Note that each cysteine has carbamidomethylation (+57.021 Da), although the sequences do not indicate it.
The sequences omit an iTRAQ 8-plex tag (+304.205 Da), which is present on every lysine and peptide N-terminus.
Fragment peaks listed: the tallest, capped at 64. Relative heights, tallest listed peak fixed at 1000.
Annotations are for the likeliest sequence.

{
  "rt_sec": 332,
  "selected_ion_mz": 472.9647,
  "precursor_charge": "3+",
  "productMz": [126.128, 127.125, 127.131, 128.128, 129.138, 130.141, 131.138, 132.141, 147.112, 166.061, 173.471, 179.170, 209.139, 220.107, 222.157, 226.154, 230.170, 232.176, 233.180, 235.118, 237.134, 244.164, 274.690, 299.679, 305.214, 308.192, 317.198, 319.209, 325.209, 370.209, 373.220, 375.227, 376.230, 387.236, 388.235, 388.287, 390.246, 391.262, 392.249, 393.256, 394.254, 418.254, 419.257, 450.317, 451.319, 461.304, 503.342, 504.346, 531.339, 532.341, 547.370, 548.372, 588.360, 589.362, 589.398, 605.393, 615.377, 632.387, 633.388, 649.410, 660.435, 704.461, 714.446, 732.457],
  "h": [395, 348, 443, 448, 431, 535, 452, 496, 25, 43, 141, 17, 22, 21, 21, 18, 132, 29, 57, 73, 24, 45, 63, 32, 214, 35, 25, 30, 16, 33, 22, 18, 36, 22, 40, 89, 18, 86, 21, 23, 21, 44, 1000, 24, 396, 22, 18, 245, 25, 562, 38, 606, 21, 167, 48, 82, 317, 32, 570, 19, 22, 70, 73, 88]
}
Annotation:
209.14 int(VH-CO)
235.12 int(HP)
237.13 int(VH)
274.69 y2^2
305.21 whole tag
391.26 a1
419.26 b1
451.32 y1
504.35 a2
532.34 b2
548.37 y2
605.39 a3
615.38 b3-H2O
633.39 b3
704.46 a4
714.45 b4-H2O
732.46 b4
Best hit: NITVHPK - secure
Modifications: only the fixed ones | Monoisotopic mass: 1415.8710 Da | Matched intensity: 47% | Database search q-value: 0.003 | Protein's organism: Saccharomyces cerevisiae | Neutral mass: 1415.872 Da

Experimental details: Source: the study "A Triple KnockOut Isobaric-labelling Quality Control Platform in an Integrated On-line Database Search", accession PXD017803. Taxon: Saccharomyces cerevisiae. Enzyme used for proteolysis: trypsin. Fragmentation | HCD.